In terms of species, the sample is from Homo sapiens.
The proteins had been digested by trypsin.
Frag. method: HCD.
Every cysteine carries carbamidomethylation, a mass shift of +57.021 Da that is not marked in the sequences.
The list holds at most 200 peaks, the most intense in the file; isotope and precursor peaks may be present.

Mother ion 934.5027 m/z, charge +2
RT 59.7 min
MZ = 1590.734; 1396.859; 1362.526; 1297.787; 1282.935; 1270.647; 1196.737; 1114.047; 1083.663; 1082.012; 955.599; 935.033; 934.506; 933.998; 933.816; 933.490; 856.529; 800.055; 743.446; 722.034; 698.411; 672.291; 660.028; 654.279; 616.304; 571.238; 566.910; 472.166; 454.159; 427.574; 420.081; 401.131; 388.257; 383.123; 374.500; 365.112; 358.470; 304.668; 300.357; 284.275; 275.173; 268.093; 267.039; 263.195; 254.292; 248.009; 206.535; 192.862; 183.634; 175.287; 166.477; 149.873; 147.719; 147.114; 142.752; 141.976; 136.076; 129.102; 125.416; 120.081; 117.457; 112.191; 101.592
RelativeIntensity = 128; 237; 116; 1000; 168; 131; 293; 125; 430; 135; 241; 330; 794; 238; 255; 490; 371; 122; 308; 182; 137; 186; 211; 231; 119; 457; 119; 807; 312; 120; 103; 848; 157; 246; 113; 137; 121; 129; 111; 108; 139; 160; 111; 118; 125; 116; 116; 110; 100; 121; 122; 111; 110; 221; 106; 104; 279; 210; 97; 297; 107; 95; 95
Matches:
1) [Acetyl]-ENDAVTIQVLNQLIQK - probable
PTMs: acetylation on the N-terminus | Molecular formula: C81H138N22O28 | Calculated mass: 1867.0051 Da | Intensity explained: 49% | Backbone bonds with an ion: 11 of 15 | Taxon: Homo sapiens | Observed mass: 1866.991 Da
Matched peaks: y1 (147.114), y2 (275.173), y3 (388.257), y6 (743.446), y7 (856.529), y8 (955.599), y9 (1083.663), y10 (1196.737), y11 (1297.787), y12 (1396.859), b3 (401.131), b4 (472.166), b5 (571.238), b6 (672.291), y1-H2O (129.102), b2-H2O (268.093), b3-H2O (383.123), b4-H2O (454.159), b6-H2O (654.279)